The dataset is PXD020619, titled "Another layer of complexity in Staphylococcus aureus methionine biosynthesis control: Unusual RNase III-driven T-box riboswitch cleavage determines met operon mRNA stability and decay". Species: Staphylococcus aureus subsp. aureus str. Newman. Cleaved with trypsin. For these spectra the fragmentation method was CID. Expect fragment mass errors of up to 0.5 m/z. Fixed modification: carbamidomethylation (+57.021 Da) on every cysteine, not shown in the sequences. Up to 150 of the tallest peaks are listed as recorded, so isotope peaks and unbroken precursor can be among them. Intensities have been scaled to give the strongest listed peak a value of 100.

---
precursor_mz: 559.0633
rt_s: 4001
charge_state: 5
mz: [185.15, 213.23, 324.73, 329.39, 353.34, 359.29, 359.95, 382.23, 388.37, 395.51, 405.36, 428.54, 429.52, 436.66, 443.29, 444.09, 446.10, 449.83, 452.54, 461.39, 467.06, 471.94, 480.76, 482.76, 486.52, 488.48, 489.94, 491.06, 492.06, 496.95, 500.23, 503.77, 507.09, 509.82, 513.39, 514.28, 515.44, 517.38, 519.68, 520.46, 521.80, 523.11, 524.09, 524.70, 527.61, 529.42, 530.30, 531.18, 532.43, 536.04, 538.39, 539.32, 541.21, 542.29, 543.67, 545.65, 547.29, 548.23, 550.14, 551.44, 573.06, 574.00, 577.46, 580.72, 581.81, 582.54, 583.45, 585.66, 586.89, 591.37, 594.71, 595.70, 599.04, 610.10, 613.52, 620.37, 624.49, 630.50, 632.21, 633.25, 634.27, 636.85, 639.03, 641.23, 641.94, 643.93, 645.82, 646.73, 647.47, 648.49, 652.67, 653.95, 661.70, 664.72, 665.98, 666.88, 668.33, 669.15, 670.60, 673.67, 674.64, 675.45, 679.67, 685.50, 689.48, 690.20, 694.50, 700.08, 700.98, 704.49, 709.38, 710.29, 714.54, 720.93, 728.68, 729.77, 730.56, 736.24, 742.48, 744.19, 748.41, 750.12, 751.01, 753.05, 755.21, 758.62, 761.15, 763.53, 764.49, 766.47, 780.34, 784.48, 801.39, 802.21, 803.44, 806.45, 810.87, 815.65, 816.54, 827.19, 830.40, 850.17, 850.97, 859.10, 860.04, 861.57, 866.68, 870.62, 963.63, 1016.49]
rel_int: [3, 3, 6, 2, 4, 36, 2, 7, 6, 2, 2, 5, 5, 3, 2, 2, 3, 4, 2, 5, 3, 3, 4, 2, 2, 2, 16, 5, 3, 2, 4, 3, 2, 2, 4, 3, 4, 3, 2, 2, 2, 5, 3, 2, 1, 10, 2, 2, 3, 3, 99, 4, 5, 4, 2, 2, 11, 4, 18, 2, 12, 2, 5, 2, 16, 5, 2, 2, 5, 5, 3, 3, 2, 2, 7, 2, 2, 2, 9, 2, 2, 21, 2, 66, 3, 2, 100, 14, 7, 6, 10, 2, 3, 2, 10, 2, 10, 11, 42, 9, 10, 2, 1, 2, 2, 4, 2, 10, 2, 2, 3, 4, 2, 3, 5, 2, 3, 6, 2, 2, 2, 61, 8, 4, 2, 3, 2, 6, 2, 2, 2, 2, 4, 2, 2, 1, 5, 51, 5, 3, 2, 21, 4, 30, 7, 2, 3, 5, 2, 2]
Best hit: LVEAHDIEHQYYMSPGGTDGGEIHK(+8.01) (firm)
PTMs: a heavy SILAC label on K25
Precursor mass error: +0.1 ppm
Bonds covered: 10 of 24
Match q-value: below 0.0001
Protein match: Glutamyl-aminopeptidase (NWMN_1638, A0A0H3KH34)
Protein positions: 280-304
Species: Staphylococcus aureus
Observed mass: 2790.280 Da
Order not fixed by the main ion series: L1-V2, E3-H5, D6-Y11, G16-T18, D19-G20, G21-E22, I23-K25
Interpreted peaks: y11(2+) = 538.39; b12(2+) = 750.12; b13(2+) = 815.65; b14(2+) = 859.10; b14-H2O(2+) = 850.17; b5 = 550.14; y12(2+) = 581.81; y10(2+) = 489.94; b14(3+) or y12-H2O(2+) = 573.06; b11(2+) = 668.33; y7 = 763.53; y5 = 591.37; b2 = 213.23; y3 = 405.36; y7+i = 764.49